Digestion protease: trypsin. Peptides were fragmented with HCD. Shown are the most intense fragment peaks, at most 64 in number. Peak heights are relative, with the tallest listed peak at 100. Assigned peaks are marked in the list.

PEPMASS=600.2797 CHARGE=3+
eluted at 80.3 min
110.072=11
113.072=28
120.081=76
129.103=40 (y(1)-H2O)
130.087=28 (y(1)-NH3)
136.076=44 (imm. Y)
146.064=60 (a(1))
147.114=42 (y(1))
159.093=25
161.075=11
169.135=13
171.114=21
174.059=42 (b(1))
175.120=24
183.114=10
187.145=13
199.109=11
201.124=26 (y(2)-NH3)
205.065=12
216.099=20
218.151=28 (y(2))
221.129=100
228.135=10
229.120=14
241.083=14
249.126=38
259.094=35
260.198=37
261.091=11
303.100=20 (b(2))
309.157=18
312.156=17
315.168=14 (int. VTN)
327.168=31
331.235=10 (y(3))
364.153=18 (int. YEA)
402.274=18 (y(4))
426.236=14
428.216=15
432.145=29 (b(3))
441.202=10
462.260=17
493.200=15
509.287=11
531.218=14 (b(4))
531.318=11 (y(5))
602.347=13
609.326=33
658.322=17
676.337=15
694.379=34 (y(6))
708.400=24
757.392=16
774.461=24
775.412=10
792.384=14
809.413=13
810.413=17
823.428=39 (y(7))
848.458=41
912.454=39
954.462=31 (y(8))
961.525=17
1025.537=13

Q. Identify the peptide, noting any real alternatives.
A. [+42.0106]-MEEVTNVMEYEAIAK - 99%

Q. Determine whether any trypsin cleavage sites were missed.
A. None present.

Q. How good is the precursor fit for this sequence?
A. m/z calculated: 600.2794. Resulting error: +0.4 ppm.

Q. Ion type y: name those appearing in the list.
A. y1, y2, y3, y4, y5, y6, y7 and y8.

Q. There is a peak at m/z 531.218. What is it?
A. At m/z 531.218 the ion is b(4), which denotes the first 4 residues (MEEV), charge 1+.